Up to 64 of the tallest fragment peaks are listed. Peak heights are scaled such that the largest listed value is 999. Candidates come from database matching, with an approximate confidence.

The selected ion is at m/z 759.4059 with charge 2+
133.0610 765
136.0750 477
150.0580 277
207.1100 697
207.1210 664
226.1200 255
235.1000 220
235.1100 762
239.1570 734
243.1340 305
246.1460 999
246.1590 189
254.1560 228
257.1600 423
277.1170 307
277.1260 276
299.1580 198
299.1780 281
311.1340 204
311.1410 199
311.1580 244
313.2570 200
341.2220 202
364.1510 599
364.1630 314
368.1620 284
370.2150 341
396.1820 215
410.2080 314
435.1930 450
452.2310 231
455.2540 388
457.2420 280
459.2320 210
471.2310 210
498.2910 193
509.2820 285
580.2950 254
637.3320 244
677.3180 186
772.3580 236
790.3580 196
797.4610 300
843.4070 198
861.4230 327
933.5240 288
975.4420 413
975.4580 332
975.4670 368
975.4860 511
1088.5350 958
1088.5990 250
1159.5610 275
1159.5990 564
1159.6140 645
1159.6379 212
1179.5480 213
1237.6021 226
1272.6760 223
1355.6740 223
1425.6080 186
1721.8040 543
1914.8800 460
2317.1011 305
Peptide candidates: {"SFEAQGGLANIAILN": 0.99}
Formula: C67H108N18O22
Theoretical neutral mass: 1516.7886 Da
Matched intensity: 35%
Precursor neutral mass: 1516.797 Da
Order not fixed by the main ion series: S1-F2, Q5-L8
Assigned peaks:
133.0610 765 y1
136.0750 477 n/a
150.0580 277 n/a
207.1100 697 a2
207.1210 664 n/a
226.1200 255 n/a
235.1000 220 n/a
235.1100 762 b2
239.1570 734 n/a
243.1340 305 n/a
246.1460 999 y2
246.1590 189 n/a
254.1560 228 n/a
257.1600 423 n/a
277.1170 307 n/a
277.1260 276 n/a
299.1580 198 n/a
299.1780 281 int. LAN
311.1340 204 n/a
311.1410 199 n/a
311.1580 244 n/a
313.2570 200 n/a
341.2220 202 y3-H2O
364.1510 599 b3
364.1630 314 n/a
368.1620 284 n/a
370.2150 341 int. ANIA
396.1820 215 n/a
410.2080 314 n/a
435.1930 450 b4
452.2310 231 n/a
455.2540 388 n/a
457.2420 280 n/a
459.2320 210 n/a
471.2310 210 n/a
498.2910 193 n/a
509.2820 285 n/a
580.2950 254 n/a
637.3320 244 n/a
677.3180 186 n/a
772.3580 236 b8-H2O
790.3580 196 b8
797.4610 300 n/a
843.4070 198 b9-H2O
861.4230 327 b9
933.5240 288 n/a
975.4420 413 n/a
975.4580 332 b10
975.4670 368 n/a
975.4860 511 n/a
1088.5350 958 b11
1088.5990 250 n/a
1159.5610 275 b12
1159.5990 564 n/a
1159.6140 645 n/a
1159.6379 212 n/a
1179.5480 213 n/a
1237.6021 226 n/a
1272.6760 223 b13
1355.6740 223 n/a
1425.6080 186 n/a
1721.8040 543 n/a
1914.8800 460 n/a
2317.1011 305 n/a

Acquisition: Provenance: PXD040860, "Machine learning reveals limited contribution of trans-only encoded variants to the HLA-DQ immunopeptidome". Source organism: Homo sapiens. Sample details: run type: fraction series; strain: IHW09090; material: HLA-homozygous B lymphoblastoid cells; medium: RPMI with 15% fetal bovine serum and sodium pyruvate; extract: HLA-DQ-bound peptides (SPVL3 antibody affinity eluate); fraction: RP-HPLC fraction 25. A protease was not used on the sample before the peptides were measured. Source instrument: TripleTOF 5600.